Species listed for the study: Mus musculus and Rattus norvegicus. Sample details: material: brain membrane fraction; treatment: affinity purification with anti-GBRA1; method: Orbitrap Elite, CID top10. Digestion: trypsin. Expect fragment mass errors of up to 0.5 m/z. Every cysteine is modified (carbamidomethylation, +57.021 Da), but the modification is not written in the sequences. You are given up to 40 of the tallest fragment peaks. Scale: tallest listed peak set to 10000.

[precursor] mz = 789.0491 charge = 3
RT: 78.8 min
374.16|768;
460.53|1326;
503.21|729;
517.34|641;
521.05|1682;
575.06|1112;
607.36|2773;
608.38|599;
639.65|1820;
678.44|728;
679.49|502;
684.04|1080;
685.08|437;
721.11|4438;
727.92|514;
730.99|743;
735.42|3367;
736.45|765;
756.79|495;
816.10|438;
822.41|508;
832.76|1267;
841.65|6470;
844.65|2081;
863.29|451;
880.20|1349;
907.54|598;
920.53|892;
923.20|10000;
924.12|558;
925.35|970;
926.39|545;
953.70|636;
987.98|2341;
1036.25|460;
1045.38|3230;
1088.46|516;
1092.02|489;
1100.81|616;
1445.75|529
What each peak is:
607.36,y(5)
678.44,y(6) +A
735.42,y(7) +G
920.53,y(9) +GK
517.34,y(10) 2+ +I
575.06,y(11) 2+ +D
639.65,y(12) 2+ +E
721.11,y(13) 2+ +Y
841.65,y(15) 2+ +QL
923.20,y(16) 2+ +Y
1045.38,y(18) 2+ +DE
521.05,b(4)
925.35,b(7) +YQL
1088.46,b(8) +Y
1445.75,b(11) +EDI
816.10,b(13) 2+ +GK
844.65,b(14) 2+ +G
880.20,b(15) 2+ +A
953.70,b(16) 2+ +F
374.16,b(3)-H2O
503.21,b(4)-H2O
832.76,y(15)-H2O 2+ or y(15)-NH3 2+
987.98,y(17) 2+ or b(17)-H2O 2+
608.38,y(5) isotope
736.45,y(7) isotope
926.39,b(7) isotope
Interpretation: (fo)-FTDEYQLYEDIGKGAFSVVR - 0.70; or FT(fo)DEYQLYEDIGKGAFSVVR - 0.15; or other - 0.15
Same sequence; the site is what is uncertain.